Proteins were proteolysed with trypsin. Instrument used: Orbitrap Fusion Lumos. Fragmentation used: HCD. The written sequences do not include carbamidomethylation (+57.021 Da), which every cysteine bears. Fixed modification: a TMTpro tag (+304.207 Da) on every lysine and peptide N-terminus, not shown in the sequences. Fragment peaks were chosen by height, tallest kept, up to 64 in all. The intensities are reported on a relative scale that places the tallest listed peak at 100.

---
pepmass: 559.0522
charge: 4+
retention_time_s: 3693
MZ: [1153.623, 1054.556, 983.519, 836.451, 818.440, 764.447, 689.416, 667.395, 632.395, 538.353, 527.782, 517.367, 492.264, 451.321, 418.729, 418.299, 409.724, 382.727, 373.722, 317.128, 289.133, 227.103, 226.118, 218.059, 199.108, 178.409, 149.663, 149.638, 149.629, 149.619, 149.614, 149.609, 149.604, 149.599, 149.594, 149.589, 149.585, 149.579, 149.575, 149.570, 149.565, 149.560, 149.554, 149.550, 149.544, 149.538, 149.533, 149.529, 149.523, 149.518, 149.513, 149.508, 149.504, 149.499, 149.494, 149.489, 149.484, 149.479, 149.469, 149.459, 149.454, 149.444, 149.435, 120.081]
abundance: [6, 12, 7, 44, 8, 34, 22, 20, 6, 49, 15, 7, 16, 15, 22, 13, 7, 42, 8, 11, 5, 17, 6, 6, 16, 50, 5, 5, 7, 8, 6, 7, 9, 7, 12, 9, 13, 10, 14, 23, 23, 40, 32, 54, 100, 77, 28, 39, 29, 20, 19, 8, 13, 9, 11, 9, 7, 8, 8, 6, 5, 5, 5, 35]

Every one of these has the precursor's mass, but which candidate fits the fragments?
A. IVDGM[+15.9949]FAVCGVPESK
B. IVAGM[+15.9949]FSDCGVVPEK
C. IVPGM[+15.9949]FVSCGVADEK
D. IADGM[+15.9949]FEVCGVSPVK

IVDGM[+15.9949]FAVCGVPESK, option A.

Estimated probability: 99%
Peak assignments: 120.081 immonium F | 317.128 internal-VCG | 373.722 y4-H2O^2 | 382.727 y4^2 | 418.299 b1 | 451.321 y1 | 517.367 b2 | 538.353 y2 | 632.395 b3 | 667.395 y3 | 689.416 b4 | 764.447 y4 | 818.440 b5-H2O | 836.451 b5 | 983.519 b6 | 1054.556 b7 | 1153.623 b8